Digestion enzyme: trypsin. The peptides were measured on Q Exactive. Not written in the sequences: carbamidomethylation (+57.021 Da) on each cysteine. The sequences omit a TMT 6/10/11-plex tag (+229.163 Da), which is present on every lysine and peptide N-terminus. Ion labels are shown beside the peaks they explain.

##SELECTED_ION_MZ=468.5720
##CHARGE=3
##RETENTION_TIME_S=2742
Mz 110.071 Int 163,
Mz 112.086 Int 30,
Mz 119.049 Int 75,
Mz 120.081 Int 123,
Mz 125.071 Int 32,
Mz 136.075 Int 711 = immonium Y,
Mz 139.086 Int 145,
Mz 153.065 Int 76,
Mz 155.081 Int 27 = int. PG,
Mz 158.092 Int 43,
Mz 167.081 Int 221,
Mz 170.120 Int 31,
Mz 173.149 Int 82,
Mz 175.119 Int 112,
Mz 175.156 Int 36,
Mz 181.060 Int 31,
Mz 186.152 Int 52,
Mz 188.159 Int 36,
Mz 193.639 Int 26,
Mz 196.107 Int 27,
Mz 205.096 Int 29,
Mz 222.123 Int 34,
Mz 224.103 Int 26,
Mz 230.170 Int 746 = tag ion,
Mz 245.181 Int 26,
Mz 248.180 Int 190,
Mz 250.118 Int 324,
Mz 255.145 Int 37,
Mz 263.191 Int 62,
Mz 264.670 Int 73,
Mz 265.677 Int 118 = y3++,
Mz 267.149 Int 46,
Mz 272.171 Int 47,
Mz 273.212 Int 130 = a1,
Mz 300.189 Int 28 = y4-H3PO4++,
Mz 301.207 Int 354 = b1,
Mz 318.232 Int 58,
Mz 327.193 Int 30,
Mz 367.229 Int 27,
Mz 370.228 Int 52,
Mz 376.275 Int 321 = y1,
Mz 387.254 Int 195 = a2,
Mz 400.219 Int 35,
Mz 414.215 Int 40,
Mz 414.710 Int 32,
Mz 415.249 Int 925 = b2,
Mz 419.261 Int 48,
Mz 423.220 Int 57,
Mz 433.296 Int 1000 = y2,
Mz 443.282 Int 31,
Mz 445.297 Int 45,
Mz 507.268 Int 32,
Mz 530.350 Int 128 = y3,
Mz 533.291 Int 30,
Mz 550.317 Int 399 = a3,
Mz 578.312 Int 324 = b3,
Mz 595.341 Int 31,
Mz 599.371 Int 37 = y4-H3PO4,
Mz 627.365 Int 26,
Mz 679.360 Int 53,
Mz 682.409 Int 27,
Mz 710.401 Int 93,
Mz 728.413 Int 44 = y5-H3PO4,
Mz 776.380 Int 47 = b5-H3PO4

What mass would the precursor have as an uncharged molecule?
1402.694 Da, found by subtracting 1.00728 from the m/z and multiplying the difference by 3.

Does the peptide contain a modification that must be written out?
Yes. To report: phosphorylation on S5.

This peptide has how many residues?
Length: 8 residues.

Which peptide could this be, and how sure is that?
ANYES[Phospho]PGK
Reliability: high, 99%

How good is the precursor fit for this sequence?
Calculated m/z: 468.5706; error: +3.0 ppm.